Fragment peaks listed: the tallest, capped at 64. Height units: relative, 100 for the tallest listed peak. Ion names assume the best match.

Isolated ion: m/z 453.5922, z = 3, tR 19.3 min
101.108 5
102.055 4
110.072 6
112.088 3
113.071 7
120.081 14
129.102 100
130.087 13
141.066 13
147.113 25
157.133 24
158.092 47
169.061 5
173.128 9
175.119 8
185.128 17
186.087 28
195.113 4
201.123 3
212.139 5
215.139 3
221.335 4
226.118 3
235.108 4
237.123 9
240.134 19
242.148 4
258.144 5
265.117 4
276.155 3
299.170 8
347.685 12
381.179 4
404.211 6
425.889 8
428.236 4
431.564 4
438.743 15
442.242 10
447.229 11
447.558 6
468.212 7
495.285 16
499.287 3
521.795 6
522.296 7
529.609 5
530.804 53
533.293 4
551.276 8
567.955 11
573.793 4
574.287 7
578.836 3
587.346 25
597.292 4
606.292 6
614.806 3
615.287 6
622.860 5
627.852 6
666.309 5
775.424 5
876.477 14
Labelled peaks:
147.113 y1
276.155 y2
533.293 y4
775.424 y6
876.477 y7
438.743 y7++
495.285 y8++
530.804 y9++
587.346 y10++
622.860 y11++
186.087 b2
299.170 b3
129.102 y1-H2O
130.087 y1-NH3
258.144 y2-H2O
521.795 y9-H2O++
578.836 y10-NH3++
169.061 b2-NH3
158.092 a2
157.133 int(AI-CO)
185.128 int(AI)
215.139 int(IT)
101.108 immonium K
102.055 immonium E
522.296 y9-H2O++ isotope
Top candidate: NAIAITNKEKEK
Match confidence: 99%
Molecular formula: C58H103N17O20
Calculated mass: 1357.7565 Da
Intensity explained: 63%

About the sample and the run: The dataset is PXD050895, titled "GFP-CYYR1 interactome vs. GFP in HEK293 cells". Material from Homo sapiens was analysed. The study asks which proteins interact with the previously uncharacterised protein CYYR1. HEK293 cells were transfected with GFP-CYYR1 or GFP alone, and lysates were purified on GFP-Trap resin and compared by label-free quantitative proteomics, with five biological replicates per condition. Conditions of this sample: strain: HEK293; material: cell lysate; extract: GFP-Trap affinity pull-down. Protein digestion was performed with trypsin. Spectra were recorded on Q Exactive HF-X using HCD fragmentation.